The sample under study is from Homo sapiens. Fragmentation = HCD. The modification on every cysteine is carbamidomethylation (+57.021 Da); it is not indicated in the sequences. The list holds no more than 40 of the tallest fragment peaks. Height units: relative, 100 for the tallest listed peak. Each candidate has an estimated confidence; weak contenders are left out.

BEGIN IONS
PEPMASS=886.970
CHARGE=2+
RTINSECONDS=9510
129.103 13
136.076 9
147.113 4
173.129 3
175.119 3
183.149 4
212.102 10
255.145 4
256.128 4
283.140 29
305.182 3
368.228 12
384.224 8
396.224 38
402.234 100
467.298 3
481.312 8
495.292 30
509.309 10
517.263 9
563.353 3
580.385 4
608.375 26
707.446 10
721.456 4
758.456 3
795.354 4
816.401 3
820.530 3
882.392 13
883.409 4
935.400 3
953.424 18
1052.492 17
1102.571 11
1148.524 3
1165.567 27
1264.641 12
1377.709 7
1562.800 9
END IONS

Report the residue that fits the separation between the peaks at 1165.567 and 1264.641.
That is a gap of 99.074, so it matches valine (V) (residue mass 99.068).

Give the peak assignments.
y1 +K 147.113, y3 +GT 305.182, y4 +P 402.234, y5 +D 517.263, y7 +YD 795.354, y8 +S 882.392, y9 +A 953.424, y10 +V 1052.492, y11 +L 1165.567, y12 +V 1264.641, y13 +L 1377.709, y16 +GGA 1562.800, b5 396.224, b6 +L 509.309, b7 +V 608.375, b8 +L 721.456, b9 +V 820.530, y1-H2O 129.103, y4-H2O 384.224, y9-H2O 935.400, a2 183.149, a5 368.228, a6 481.312, a7 580.385, PGG internal 212.102, PGT internal 256.128, PGGA internal 283.140, PGGALV internal 495.292, immonium Y 136.076

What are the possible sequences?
{"IPGGALVLVASYDDPGTK": 0.90}

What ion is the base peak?
Peak at m/z 402.234, assigned y4: the last 4 residues (PGTK), charge 1+.

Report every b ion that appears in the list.
b5, b6, b7, b8 and b9.